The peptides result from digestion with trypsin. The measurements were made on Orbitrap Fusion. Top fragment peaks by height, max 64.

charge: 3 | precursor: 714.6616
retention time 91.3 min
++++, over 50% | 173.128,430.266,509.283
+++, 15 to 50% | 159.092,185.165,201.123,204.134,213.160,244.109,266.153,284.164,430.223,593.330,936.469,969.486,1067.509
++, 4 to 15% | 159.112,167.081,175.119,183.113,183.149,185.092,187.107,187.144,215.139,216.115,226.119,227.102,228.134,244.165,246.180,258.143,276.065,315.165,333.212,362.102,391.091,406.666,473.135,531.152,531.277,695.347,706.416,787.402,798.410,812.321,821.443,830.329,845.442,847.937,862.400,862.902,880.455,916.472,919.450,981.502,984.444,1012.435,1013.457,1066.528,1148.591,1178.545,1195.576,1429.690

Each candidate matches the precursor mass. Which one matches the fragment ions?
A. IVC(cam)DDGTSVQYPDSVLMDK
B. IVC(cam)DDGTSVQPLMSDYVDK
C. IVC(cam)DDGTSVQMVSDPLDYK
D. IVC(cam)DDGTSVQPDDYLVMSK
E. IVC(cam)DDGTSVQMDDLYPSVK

Final answer: E, IVC(cam)DDGTSVQMDDLYPSVK. Count of matched b and y ions: 3 for A, 3 for B, 4 for C, 3 for D and 10 for E.

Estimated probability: 0.99
Marked peaks: 246.180 (y2) | 333.212 (y3) | 430.266 (y4) | 593.330 (y5) | 706.416 (y6) | 821.443 (y7) | 936.469 (y8) | 1067.509 (y9) | 1195.576 (y10) | 213.160 (b2) | 919.450 (y8-NH3) | 1178.545 (y10-NH3) | 830.329 (b8-H2O) | 185.165 (a2) | 315.165 (internal SVQ) | 362.102 (internal MDD) | 391.091 (internal C(cam)DD)